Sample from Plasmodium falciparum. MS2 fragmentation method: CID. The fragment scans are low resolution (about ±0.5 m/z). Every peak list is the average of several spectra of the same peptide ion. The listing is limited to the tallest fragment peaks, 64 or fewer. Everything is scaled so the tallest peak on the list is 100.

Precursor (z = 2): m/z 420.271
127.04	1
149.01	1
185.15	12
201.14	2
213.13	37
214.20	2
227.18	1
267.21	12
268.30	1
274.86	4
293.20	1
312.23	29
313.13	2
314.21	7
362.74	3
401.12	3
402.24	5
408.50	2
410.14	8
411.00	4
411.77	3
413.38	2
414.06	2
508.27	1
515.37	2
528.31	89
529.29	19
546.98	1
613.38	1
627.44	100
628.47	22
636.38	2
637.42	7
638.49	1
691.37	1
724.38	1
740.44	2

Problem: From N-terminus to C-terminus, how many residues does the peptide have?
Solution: 8 residues long.

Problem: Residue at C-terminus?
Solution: Lysine, K.

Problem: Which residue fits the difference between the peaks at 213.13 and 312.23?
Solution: The match is valine (V): gap 99.10, residue mass 99.07.

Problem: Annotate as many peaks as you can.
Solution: 185.15 a2 | 213.13 b2 | 312.23 b3 | 528.31 y5 | 529.29 y5 isotope | 627.44 y6 | 628.47 y6 isotope | 740.44 y7

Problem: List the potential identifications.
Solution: VLVPVNAK, firm

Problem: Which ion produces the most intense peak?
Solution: That's y6 at m/z 627.44, in other words the last 6 residues (VPVNAK), charge 1+.

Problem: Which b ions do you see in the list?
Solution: b2 and b3.

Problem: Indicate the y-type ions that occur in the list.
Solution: y5, y6 and y7.